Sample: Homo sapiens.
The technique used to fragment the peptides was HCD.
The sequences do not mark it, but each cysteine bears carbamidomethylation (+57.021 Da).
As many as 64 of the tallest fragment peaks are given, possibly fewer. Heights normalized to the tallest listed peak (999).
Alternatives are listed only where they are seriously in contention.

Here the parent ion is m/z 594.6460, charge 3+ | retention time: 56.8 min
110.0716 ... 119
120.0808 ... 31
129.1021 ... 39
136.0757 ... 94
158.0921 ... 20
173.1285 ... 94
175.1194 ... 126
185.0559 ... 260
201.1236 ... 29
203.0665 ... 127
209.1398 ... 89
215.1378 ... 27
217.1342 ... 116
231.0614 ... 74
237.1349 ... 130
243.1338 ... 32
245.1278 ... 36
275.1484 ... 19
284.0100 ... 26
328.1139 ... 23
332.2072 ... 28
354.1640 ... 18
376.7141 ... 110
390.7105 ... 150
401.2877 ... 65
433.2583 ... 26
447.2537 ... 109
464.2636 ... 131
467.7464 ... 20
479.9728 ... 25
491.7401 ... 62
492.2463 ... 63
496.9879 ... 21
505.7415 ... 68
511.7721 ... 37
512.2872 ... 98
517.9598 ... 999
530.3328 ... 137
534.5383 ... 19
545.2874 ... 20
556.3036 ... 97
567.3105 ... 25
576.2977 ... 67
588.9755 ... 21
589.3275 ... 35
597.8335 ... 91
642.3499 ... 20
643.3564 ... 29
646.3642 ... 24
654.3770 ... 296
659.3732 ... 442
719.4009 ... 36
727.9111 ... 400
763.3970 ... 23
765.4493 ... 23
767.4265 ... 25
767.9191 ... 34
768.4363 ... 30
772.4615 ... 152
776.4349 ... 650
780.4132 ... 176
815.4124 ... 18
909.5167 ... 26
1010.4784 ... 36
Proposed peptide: DDPFIREHIEELLR (99%)
PTMs: none
Elemental formula: C79H124N22O25
Mass error: +3.0 ppm
Intensity explained: 70%
Bond coverage: 11 of 13
From protein: COP9 signalosome complex subunit 2 (COPS2, P61201)
Taxon: Homo sapiens
Measured neutral mass: 1780.916 Da
Peak labels: 175.1194 = y1; 401.2877 = y3; 530.3328 = y4; 659.3732 = y5; 772.4615 = y6; 909.5167 = y7; 597.8335 = y9^2; 654.3770 = y10^2; 727.9111 = y11^2; 776.4349 = y12^2; 517.9598 = y12^3; 556.3036 = y13^3; 231.0614 = b2; 328.1139 = b3; 1010.4784 = b8; 505.7415 = b8^2; 158.0921 = y1-NH3; 642.3499 = y5-NH3; 719.4009 = y11-NH3^2; 767.4265 = y12-H2O^2; 767.9191 = y12-NH3^2; 203.0665 = a2; 588.9755 = parent-NH3^3; 215.1378 = int IE-CO; 217.1342 = int PF-CO; 243.1338 = int IE; 245.1278 = int PF; 643.3564 = int PFIRE; 780.4132 = int PFIREH; 110.0716 = immonium H; 120.0808 = immonium F